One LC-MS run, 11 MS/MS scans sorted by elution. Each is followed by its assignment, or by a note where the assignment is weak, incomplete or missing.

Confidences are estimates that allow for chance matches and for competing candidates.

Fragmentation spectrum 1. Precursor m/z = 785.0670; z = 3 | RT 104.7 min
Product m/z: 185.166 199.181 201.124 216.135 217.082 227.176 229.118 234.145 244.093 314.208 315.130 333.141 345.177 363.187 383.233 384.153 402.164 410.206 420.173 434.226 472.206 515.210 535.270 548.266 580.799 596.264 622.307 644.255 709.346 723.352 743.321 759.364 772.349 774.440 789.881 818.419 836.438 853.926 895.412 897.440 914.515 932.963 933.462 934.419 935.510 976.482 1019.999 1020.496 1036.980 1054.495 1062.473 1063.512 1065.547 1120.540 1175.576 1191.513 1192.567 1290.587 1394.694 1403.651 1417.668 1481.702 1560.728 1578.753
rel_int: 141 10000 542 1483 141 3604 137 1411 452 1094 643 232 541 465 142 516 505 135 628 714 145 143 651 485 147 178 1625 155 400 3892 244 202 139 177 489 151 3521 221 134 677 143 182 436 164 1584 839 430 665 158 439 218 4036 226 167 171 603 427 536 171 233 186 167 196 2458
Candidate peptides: {"LISSSASKPSSDQEVITSTAESK as its M+1 isotope": 0.99}
Formula: C97H166N26O41 | Explained intensity: 87% | From protein: ADF-H domain-containing protein (TRIADDRAFT_31115, B3S8G4) | Order not fixed by the main ion series: S10-D12, Q13-E14, S22-K23
Annotated peaks:
199.18,a2
201.12,IS internal
216.14,y2-H2O
217.08,ES internal
227.18,b2
229.12,EV internal
234.15,y2
244.09,DQ internal
314.21,b3
333.14,SSSA internal
345.18,y3-H2O
363.19,y3
383.23,b4-H2O
410.21,y8-NH3(2+)
434.23,y4
472.21,DQEV internal
515.21,PSSDQ internal
535.27,y5
580.80,b12(2+)
622.31,y6
644.26,PSSDQE internal
709.35,b14(2+)
723.35,y7
774.44,b8
789.88,y15(2+)
818.42,y8-H2O
836.44,y8
853.93,y16(2+)
897.44,y17(2+)
932.96,y18(2+)
933.46,y18(2+) 13C
935.51,y9
976.48,y19(2+)
1020.00,y20(2+)
1020.50,y20(2+) 13C
1054.50,y21-H2O(2+)
1063.51,y21(2+)
1175.58,y11-NH3
1417.67,b14
1481.70,y14
1560.73,y15-H2O
1578.75,y15

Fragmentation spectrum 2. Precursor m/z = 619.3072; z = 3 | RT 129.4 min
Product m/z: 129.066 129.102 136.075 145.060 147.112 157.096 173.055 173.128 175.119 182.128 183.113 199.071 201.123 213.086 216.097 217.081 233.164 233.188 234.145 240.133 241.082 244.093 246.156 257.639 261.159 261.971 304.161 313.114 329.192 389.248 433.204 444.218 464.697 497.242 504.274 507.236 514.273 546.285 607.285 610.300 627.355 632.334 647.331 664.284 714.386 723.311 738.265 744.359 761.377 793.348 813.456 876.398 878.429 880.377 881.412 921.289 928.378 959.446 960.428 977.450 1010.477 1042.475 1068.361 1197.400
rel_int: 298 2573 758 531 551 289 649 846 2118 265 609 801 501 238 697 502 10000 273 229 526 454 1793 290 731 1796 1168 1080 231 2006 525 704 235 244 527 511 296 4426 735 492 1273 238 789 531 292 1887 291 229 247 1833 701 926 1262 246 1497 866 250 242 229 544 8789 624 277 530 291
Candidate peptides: {"VGM[Oxidation]EDAHTAIVSLPQNR as its M+2 isotope": 0.80}
Annotated peaks:
129.10,a2
157.10,b2
175.12,y1
240.13,b3-CH4SO
257.64,y4(2+)
464.70,b9(2+)
497.24,y4-NH3
514.27,y4
627.36,y5
714.39,y6
793.35,b8-CH4SO
813.46,y7
928.38,b9

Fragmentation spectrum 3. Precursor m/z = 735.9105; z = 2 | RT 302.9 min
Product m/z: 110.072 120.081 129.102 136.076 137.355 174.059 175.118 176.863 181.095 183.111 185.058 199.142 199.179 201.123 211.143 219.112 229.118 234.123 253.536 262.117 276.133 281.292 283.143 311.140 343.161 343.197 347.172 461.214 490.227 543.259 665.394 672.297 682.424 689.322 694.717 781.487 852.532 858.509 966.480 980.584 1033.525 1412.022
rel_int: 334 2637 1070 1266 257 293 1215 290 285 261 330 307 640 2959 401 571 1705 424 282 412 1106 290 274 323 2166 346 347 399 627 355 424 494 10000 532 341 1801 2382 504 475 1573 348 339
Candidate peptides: {"DLNFQAVPPILSR as its M+1 isotope": 0.99}
Formula: C67H108N18O19 | Explained intensity: 76% | From protein: Vacuolar protein sorting-associated protein 33A (TRIADDRAFT_57259, B3RYY4) | Order not fixed by the main ion series: D1-L2, P8-S12
Annotated peaks:
120.08,F immonium
175.12,y1
201.12,a2
211.14,PI internal
229.12,b2
234.12,NF-CO internal
262.12,NF internal
276.13,FQ internal
343.16,b3
347.17,FQA internal
461.21,NFQA internal
490.23,b4
665.39,y6-NH3
672.30,b6-NH3
682.42,y6
689.32,b6
781.49,y7
852.53,y8
980.58,y9

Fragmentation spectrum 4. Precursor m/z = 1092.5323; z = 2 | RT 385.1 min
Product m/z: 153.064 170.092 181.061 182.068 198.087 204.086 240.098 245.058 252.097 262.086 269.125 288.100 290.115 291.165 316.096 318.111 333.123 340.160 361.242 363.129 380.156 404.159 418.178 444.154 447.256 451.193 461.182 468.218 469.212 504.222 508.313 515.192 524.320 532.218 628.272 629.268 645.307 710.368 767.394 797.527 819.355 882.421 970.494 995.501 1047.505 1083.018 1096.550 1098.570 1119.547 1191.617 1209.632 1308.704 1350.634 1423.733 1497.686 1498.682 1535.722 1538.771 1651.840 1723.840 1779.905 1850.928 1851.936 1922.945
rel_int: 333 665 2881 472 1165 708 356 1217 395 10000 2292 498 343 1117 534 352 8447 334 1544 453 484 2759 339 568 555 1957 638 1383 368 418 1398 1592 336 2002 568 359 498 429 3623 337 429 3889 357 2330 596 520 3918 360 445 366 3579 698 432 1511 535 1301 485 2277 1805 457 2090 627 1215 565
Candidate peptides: {"QGAQTSIFC[Carbamidomethyl]AVDESLEGVSGK as its M+1 isotope": 0.55, "NFPFYRENKQGWQNSIR": 0.15}
Annotated peaks for the leading candidate:
240.10,b3-NH3
291.17,y3
447.26,y5
468.22,b5-H2O
1083.02,parent-H2O(2+)
1119.55,y11
1497.69,y14
1498.68,y14 13C

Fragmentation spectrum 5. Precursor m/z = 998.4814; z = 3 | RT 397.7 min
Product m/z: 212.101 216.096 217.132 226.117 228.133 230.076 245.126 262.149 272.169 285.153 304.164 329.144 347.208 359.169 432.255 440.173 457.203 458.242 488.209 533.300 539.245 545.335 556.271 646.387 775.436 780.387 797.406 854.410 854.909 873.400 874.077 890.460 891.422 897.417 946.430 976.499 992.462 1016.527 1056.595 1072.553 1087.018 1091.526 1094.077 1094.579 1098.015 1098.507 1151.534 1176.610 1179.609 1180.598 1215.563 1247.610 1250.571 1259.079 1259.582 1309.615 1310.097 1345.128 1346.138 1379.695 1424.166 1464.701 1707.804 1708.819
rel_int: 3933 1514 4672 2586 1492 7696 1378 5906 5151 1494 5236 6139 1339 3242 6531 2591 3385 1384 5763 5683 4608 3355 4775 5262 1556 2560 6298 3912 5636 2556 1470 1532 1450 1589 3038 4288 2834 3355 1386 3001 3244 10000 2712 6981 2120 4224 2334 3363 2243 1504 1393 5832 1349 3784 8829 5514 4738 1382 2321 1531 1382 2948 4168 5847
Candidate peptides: {"DNVAGVQLPN[Deamidated]FEPFSEGVDSNELTGLSR as its M+1 isotope": 0.50, "DNVAGVQLPNFEPFSEGVDSNELTGLSR as its M+2 isotope": 0.40}
From protein: V-type proton ATPase subunit D (TRIADDRAFT_63587, B3RJZ5)
Annotated peaks for the leading candidate:
228.13,VQ internal
230.08,b2
245.13,y2-NH3
262.15,y2
285.15,NVA internal
329.14,b3
432.26,y4
440.17,b5-NH3
457.20,b5
533.30,y5
539.25,b6-NH3
556.27,b6
646.39,y6
775.44,y7
780.39,b8-NH3
797.41,b8
854.41,y16(2+)
854.91,y16(2+) 13C
976.50,y9
992.46,y18(2+)
1091.53,y10
1098.51,y20(2+)
1247.61,y12
1707.80,y16
1708.82,y16 13C

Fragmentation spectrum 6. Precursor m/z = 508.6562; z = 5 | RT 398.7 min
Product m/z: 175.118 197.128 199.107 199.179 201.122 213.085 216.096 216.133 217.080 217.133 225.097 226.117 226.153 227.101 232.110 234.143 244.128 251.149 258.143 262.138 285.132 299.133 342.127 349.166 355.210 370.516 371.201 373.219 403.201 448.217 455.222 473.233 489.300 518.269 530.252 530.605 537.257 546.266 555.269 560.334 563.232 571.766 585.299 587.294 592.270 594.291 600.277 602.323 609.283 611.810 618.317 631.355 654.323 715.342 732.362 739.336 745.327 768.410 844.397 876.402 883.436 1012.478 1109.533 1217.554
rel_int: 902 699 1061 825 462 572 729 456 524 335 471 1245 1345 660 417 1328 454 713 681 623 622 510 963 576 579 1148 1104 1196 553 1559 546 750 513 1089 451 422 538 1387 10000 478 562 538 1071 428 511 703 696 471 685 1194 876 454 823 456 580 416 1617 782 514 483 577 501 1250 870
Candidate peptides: {"KPFPDC[Carbamidomethyl]VSGATGVIPEDHLFHSK as its M+1 isotope": 0.99}
Formula: C114H172N30O34S | Explained intensity: 71% | From protein: GP-PDE domain-containing protein (TRIADDRAFT_56748, B3RWH2) | Order not fixed by the main ion series: K1-P2, P4-D5, S8-A10, T11-G12, S22-K23
Annotated peaks:
199.11,PE-CO internal
213.09,PD internal
216.10,SGA internal
216.13,y2-H2O
225.10,HS internal
226.12,VSG-H2O internal
226.15,b2
227.10,PE internal
234.14,y2
244.13,VSG internal
251.15,HL internal
258.14,TGV internal
285.13,FH internal
342.13,PED internal
355.21,b3-H2O
370.52,y9(3+)
371.20,y3
373.22,b3
518.27,y4
530.25,b10(2+)
546.27,y9-H2O(2+)
555.27,y9(2+)
571.77,b11-H2O(2+)
585.30,b5
592.27,PEDHL internal
600.28,b12-H2O(2+)
609.28,b12(2+)
611.81,y10(2+)
631.36,y5
739.34,PEDHLF internal
745.33,b6
768.41,y6
844.40,b7
883.44,y7
1012.48,y8
1109.53,y9
1217.55,b12

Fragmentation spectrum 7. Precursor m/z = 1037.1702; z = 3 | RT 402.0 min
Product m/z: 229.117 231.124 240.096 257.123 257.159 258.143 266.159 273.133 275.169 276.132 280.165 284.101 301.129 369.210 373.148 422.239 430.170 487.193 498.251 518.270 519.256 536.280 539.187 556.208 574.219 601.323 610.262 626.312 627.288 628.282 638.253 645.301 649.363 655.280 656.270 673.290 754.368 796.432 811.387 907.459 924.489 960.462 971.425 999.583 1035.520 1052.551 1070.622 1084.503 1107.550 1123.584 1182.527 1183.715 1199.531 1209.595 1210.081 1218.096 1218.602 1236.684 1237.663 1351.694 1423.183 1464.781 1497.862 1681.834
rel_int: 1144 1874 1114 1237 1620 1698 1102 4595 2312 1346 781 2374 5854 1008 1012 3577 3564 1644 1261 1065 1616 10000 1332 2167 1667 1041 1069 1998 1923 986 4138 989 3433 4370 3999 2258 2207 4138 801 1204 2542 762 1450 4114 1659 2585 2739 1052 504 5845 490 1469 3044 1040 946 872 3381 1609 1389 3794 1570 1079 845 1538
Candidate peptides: {"NWEGSVPSLAEQQGC[Carbamidomethyl]IDIAQQFINFQK as its M+2 isotope": 0.98}
Formula: C137H207N37O44S | Explained intensity: 71% | From protein: Alkaline phosphatase (TRIADDRAFT_22012, B3RR73) | Order not fixed by the main ion series: N1-W2, P7-Q13, G14-C15, D17-I18, Q26-K27
Annotated peaks:
229.12,ID internal
257.12,QQ internal
257.16,y2-H2O
258.14,y2-NH3
273.13,a2
275.17,y2
276.13,QF internal
284.10,b2-NH3
301.13,b2
369.21,PSLA internal
373.15,WEG internal
422.24,y3
430.17,b3
487.19,b4
498.25,PSLAE internal
518.27,y8-NH3(2+)
519.26,y4-NH3
536.28,y4
556.21,b5-H2O
574.22,b5
626.31,PSLAEQ internal
649.36,y5
655.28,b6-H2O
656.27,b6-NH3
673.29,b6
796.43,y6
907.46,y7-NH3
924.49,y7
960.46,y16-H2O(2+)
1035.52,y8-NH3
1052.55,y8
1123.58,y9
1209.60,y21-NH3(2+)
1218.10,y21(2+)
1218.60,y21(2+) 13C
1351.69,y11
1464.78,y12
1681.83,y14

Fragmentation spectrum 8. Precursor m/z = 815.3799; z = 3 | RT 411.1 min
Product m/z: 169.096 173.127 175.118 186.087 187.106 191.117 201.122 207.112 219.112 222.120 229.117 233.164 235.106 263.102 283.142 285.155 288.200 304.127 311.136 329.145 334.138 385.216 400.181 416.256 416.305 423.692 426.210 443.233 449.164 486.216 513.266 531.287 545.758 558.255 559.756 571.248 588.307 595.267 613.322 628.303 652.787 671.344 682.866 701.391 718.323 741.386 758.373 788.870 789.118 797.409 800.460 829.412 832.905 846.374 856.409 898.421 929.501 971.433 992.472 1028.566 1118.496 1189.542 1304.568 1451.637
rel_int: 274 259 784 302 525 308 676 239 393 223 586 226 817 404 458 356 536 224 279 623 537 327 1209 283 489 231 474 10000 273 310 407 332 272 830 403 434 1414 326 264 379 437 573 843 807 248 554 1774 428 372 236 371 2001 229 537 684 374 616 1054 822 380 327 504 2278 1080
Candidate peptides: {"DIRDQLDDFADFYASLDPGNR as its M+1 isotope": 0.99}
Formula: C106H155N29O38 | Explained intensity: 67% | From protein: Transcriptional activator protein Pur-alpha (TRIADDRAFT_51711, B3RKP5) | Order not fixed by the main ion series: D1-I2, D4-Q5, P18-N20
Annotated peaks:
175.12,y1
191.12,FA-CO internal
201.12,a2
207.11,YA-CO internal
219.11,FA internal
222.12,y4(2+)
229.12,b2
235.11,YA internal
263.10,DF internal
283.14,FY-CO internal
311.14,FY internal
334.14,DFA internal
385.22,b3
426.21,y4-NH3
443.23,y4
449.16,DDFA internal
558.26,y5
559.76,b9(2+)
628.30,b5
652.79,b11(2+)
671.34,y6
741.39,b6
758.37,y7
829.41,y8
856.41,b7
971.43,b8
992.47,y9
1118.50,b9
1189.54,b10
1304.57,b11
1451.64,b12

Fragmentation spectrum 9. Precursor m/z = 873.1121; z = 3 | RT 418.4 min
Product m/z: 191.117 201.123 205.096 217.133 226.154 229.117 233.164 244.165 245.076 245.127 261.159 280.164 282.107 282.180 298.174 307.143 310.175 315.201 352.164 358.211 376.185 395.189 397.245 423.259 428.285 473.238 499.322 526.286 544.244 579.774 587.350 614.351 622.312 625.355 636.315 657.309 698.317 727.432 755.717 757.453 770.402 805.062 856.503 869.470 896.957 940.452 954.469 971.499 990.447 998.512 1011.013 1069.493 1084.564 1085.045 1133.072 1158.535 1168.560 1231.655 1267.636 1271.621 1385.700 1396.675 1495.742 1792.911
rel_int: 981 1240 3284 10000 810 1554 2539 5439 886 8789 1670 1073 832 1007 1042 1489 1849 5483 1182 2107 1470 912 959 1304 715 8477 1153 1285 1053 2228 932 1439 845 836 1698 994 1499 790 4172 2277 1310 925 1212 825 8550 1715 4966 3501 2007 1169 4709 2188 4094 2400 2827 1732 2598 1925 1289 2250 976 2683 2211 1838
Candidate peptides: {"FGFPFLDPSIVEVVENKC[Carbamidomethyl]DLYK as its M+1 isotope": 0.99}
Formula: C123H182N26O35S | Explained intensity: 45% | From protein: Flavin-containing monooxygenase (TRIADDRAFT_29160, B3S5B6) | Order not fixed by the main ion series: F1-G2, P4-F5, P8-I10, N16-K17, C18-D19, Y21-K22
Annotated peaks:
205.10,b2
280.16,PSI-H2O internal
298.17,PSI internal
310.18,y2
352.16,b3
358.21,PFL internal
376.19,FLD internal
397.25,PSIV internal
423.26,y3
473.24,PFLD internal
526.29,PSIVE internal
625.36,PSIVEV internal
698.32,y5
755.72,y19(3+)
896.96,y15(2+)
940.45,y7
954.47,y16(2+)
1011.01,y17(2+)
1069.49,y8
1133.07,y19(2+)
1168.56,y9
1267.64,y10
1396.68,y11
1495.74,y12
1792.91,y15

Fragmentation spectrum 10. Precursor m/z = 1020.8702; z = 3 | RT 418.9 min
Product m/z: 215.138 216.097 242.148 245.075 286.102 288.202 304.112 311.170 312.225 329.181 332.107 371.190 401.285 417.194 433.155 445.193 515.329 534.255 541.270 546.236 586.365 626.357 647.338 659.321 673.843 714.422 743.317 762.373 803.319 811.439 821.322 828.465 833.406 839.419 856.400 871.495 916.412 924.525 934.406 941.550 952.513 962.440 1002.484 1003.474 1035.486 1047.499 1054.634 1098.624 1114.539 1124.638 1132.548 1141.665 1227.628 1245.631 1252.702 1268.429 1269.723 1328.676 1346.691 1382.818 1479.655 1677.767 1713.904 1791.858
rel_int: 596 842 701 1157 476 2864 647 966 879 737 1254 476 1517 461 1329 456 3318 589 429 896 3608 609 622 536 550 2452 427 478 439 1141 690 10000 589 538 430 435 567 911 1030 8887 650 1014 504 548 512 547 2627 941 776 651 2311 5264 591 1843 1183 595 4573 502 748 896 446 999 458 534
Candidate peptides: {"VVIN[Deamidated]GYGEEGLLTSDEIQSLINQANLLR as its M+1 isotope": 0.90}
Formula: C133H219N35O47 | Explained intensity: 84% | From protein: Ras-GAP domain-containing protein (TRIADDRAFT_37304, B3RR54) | Order not fixed by the main ion series: V1-I3, N4-Y6, G7-E8, G10-L11, S14-E16, L27-R28
Annotated peaks:
215.14,LT internal
216.10,QS internal
242.15,IQ internal
245.08,DE internal
286.10,TSD-H2O internal
288.20,y2
304.11,TSD internal
311.17,IQS-H2O internal
312.23,b3
329.18,IQS internal
332.11,SDE internal
371.19,EIQ internal
401.29,y3
417.19,LTSD internal
433.16,TSDE internal
445.19,SDEI internal
515.33,y4
586.37,y5
626.36,y11-H2O(2+)
647.34,b6
714.42,y6
811.44,y7-NH3
828.47,y7
833.41,b8
924.53,y8-NH3
941.55,y8
962.44,b9
1054.63,y9
1114.54,b11-H2O
1124.64,y10-NH3
1132.55,b11
1141.67,y10
1227.63,b12-H2O
1245.63,b12
1252.70,y11-NH3
1269.72,y11
1328.68,b13-H2O
1346.69,b13
1382.82,y12
1677.77,b16
1713.90,y15

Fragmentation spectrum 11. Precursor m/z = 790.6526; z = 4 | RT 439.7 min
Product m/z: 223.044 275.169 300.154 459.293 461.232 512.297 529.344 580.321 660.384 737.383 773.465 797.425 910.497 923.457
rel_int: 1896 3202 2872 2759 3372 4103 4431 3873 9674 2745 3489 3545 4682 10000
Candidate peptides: {"LPNELVMLIADAVLGSDDQ[Deamidated]QIWYIADQK": 0.25, "LPNELVMLIADAVLGSDDQQ[Deamidated]IWYIADQK": 0.25, "LPNELVMLIADAVLGSDDQQIWYIADQK as its M+1 isotope": 0.05}
Annotated peaks for the leading candidate:
275.17,y2
300.15,IAD internal
461.23,y4
737.38,y6
797.43,b7
910.50,b8
923.46,y7

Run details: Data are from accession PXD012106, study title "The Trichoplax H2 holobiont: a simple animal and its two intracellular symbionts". Source organism: Trichoplax sp. H2. Conditions of this sample: material: whole animals. The protease here was trypsin. MS/MS on Q Exactive, fragmentation by HCD.